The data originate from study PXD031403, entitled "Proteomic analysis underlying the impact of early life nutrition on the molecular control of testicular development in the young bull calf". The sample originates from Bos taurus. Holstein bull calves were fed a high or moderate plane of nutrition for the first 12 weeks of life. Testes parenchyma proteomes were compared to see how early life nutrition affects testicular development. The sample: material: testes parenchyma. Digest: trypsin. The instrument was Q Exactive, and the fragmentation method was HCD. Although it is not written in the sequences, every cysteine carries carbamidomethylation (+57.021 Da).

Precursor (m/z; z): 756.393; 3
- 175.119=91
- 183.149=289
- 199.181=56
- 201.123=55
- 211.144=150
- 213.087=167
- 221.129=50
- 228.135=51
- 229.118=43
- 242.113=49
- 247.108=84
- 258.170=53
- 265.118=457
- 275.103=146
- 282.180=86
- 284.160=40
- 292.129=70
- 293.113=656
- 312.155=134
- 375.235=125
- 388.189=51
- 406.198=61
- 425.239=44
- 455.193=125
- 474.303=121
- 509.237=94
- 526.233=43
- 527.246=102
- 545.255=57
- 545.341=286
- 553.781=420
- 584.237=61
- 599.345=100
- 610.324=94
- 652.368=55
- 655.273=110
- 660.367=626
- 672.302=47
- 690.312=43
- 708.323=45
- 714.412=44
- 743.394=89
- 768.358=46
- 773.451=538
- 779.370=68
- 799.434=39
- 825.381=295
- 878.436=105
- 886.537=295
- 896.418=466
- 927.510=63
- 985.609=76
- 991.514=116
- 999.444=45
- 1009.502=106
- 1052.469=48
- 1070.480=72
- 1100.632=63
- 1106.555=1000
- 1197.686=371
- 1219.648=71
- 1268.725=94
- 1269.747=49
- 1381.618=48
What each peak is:
  175.119 y1 +R
  375.235 y3 +TV
  474.303 y4 +V
  545.341 y5 +A
  660.367 y6 +D
  773.451 y7 +L
  886.537 y8 +L
  985.609 y9 +V
  1100.632 y10 +D
  1197.686 y11 +P
  599.345 y11²⁺
  1268.725 y12 +A
  545.255 b6
  708.323 b7 +Y
  999.444 b9 +YQ
  1070.480 b10 +A
  1381.618 b13 +PDV
  242.113 b3-H2O
  527.246 b6-H2O
  690.312 b7-H2O
  1052.469 b10-H2O
  312.155 int. PDV
  425.239 int. PDVL
  455.193 int. YYQ
  526.233 int. YYQA
Possible sequences:
#1 GTTEGVYYQAPDVLLDAVTVR (0.99)
Formula: C101H159N25O34
Calculated monoisotopic mass: 2266.1481 Da
Explained intensity: 38%
Bond coverage: 13 of 20
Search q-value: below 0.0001
Protein's organism: Bos taurus
Observed mass: 2266.157 Da
Residues the ladder does not order: G1-V6, Y8-Q9, T19-V20